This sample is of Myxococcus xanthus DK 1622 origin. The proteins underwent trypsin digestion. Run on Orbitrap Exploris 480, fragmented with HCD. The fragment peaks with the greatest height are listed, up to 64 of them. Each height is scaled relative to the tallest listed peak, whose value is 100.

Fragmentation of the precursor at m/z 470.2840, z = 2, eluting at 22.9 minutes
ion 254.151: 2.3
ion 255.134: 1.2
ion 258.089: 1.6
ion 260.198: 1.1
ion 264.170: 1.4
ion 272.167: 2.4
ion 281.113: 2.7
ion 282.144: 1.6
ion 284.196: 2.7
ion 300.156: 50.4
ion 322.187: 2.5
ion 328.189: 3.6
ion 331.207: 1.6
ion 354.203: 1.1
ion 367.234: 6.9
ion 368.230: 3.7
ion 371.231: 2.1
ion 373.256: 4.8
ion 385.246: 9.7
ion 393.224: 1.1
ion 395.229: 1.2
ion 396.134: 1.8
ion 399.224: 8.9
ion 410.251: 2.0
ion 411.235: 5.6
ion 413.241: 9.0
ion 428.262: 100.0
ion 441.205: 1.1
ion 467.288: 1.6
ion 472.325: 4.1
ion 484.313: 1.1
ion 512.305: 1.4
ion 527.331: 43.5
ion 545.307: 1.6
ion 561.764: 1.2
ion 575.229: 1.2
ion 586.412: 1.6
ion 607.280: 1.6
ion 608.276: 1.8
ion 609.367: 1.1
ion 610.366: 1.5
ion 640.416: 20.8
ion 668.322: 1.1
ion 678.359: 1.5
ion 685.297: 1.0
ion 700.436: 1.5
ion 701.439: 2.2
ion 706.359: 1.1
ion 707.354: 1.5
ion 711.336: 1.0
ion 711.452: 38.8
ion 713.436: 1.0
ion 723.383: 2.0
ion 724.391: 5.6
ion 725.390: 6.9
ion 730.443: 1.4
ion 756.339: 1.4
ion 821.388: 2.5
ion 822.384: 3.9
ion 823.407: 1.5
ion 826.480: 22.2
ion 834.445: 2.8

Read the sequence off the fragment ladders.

The uncharged mass of the precursor at m/z 470.2840 (2+) is 938.553 Da.

y series, read from the C-terminus, beginning at water plus a proton (19.018):
y? 331.207: +312.189 = tentatively R + R
y? 428.262: +97.055 = P
y? 527.331: +99.069 = V
y? 640.416: +113.085 = L/I
y? 711.452: +71.036 = A
y? 826.480: +115.028 = D
From the end of the y ladder to the whole peptide (MH+): 113.08 = L/I

b series, N-terminal residue first, counted from a proton (1.007):
b? 300.156: +299.149 = a gap that may be L/I + W (this step gives no order)
b? 413.241: +113.085 = L/I
b? 512.305: +99.064 = V
b? 609.367: +97.062 = P
Mass difference, last b ion to MH+ minus H2O: 312.18 = tentatively R + R

Reading, N- to C-terminus: LDALVP[gap 312.189] (unresolved stretches are given as masses). L stands for leucine or isoleucine, which have the same mass.

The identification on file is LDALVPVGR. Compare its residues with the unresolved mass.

312.189 = VGR (calculated 312.191)
Total: 938.555 Da calculated, 938.553 Da from the precursor.

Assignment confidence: 99%
Matched peaks: 331.21 y3; 428.26 y4; 527.33 y5; 264.17 y5++; 640.42 y6; 711.45 y7; 826.48 y8; 300.16 b3; 413.24 b4; 512.31 b5; 609.37 b6; 410.25 y4-H2O; 411.24 y4-NH3; 282.14 b3-H2O; 395.23 b4-H2O; 385.25 a4; 484.31 a5; 254.15 internal PVG; 284.20 internal ALV; 399.22 internal DALV